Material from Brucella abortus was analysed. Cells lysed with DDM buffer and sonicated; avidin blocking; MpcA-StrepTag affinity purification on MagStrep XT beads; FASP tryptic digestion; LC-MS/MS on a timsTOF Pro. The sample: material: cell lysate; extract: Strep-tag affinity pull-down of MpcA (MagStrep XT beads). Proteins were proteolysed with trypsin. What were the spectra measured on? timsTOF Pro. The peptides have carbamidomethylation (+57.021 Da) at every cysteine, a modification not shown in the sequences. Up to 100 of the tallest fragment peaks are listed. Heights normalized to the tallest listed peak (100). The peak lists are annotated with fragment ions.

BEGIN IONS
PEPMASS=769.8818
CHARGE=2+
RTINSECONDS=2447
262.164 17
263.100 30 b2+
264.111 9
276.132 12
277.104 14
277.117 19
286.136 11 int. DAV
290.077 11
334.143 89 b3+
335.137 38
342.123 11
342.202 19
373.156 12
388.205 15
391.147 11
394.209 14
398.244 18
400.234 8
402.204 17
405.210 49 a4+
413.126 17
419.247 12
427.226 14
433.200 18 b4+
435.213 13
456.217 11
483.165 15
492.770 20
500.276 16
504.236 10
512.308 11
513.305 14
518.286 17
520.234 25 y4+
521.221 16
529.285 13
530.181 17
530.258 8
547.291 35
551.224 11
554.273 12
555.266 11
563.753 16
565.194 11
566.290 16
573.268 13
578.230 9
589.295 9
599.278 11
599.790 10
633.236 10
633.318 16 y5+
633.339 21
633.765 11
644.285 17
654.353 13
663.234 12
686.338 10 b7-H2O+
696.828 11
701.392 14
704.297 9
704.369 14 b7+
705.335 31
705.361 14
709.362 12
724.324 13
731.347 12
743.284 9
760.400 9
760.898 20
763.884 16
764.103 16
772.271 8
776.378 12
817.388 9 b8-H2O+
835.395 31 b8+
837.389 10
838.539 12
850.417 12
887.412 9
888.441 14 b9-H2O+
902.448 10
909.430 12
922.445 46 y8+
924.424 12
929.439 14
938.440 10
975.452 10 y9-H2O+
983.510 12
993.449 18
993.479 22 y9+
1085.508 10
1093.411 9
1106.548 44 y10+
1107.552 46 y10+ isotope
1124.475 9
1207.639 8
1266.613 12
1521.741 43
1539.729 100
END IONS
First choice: FDAVIASMAITDER
Conf.: near certain
Modifications: none
Explained intensity: 28%
Organism: Brucella abortus